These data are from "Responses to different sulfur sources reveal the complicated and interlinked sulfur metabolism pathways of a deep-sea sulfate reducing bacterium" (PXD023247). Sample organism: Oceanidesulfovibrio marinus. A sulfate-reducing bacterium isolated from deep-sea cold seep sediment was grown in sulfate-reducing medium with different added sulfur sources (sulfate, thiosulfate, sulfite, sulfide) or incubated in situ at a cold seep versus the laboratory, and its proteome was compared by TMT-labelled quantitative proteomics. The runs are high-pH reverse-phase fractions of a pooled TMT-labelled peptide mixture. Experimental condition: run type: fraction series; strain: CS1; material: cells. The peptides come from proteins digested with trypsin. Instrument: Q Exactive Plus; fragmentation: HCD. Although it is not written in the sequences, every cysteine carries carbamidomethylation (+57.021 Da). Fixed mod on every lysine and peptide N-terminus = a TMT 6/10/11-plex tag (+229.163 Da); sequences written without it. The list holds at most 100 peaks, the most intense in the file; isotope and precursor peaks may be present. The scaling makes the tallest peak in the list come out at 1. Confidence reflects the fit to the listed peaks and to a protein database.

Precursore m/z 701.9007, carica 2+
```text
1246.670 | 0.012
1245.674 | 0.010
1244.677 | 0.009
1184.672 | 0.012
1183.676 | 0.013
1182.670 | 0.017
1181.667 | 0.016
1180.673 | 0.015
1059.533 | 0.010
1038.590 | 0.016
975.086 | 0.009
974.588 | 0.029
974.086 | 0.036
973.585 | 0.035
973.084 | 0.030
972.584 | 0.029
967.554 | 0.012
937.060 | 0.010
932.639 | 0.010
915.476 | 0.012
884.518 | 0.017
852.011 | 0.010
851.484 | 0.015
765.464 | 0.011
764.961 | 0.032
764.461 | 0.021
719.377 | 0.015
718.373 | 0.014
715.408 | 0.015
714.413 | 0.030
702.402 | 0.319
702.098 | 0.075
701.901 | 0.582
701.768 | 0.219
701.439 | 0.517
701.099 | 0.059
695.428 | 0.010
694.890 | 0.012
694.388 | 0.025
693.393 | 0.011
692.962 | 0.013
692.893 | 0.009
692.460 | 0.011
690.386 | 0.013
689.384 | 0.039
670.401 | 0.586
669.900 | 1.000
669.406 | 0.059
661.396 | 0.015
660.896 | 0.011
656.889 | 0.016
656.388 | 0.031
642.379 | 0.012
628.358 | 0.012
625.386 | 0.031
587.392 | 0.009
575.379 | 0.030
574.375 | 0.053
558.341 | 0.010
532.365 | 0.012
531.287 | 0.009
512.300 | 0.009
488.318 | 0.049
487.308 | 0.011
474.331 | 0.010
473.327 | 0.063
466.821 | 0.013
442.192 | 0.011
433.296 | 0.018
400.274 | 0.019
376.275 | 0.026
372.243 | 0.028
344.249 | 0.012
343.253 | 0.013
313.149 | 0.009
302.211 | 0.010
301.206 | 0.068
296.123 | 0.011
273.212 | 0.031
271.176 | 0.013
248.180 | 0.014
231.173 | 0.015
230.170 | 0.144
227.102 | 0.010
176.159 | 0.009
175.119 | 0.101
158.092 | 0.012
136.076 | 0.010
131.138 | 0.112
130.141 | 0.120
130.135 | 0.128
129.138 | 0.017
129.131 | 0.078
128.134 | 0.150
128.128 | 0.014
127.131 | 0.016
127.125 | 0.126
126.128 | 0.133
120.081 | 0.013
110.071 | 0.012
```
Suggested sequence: AAM[Oxidation]GIPESLIR (99%)
Mods: oxidation on M3 | Calculated monoisotopic mass: 1401.7853 Da | Error: +1.1 ppm | Intensity explained: 68% | Bond coverage: 6 of 10 | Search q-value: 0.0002 | Neutral mass: 1401.787 Da
Explained peaks: 175.119 y1 +R, 488.318 y4 +SLI, 714.413 y6 +PE, 884.518 y8 +GI, 301.206 b1 +A, 372.243 b2 +A, 689.384 b5 +M[Oxidation]GI, 915.476 b7 +PE, 158.092 y1-NH3, 271.176 y2-NH3, 967.554 y9-CH4SO, 1038.590 y10-CH4SO, 512.300 b4-CH4SO, 625.386 b5-CH4SO, 851.484 b7-CH4SO, 273.212 a1, 344.249 a2, 669.900 parent-CH4SO 2+, 692.893 parent-H2O 2+, 701.901 parent 2+, 230.170 intact tag, 126.128 reporter, 127.125 reporter, 127.131 reporter, 128.128 reporter, 128.134 reporter, 129.131 reporter, 129.138 reporter, 130.135 reporter, 130.141 reporter, 131.138 reporter, 231.173 intact tag M+1, 302.211 b1 M+1, 670.401 parent-CH4SO 2+ M+1, 690.386 b5 M+1, 693.393 parent-H2O 2+ M+1, 702.402 parent 2+ M+1